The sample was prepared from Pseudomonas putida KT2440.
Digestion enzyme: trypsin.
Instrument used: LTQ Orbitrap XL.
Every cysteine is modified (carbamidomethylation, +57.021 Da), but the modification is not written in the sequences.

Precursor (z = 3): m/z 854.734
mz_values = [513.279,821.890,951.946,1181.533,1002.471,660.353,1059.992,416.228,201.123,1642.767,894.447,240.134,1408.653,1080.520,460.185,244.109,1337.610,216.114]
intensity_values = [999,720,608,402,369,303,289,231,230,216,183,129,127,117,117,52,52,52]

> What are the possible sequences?
* VTGWDTPYPHAQEWAYFPGPSR (confidence 99%)

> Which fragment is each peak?
y4 416.228, y5 513.279, y6 660.353, y8 894.447, y9 1080.520, y11 1337.610, y12 1408.653, y14 1642.767, y14^2 821.890, y16^2 951.946, y17^2 1002.471, y18^2 1059.992, y20^2 1181.533, b2 201.123, b3-H2O 240.134, int. GW-CO 216.114, int. GW 244.109, int. TGWD 460.185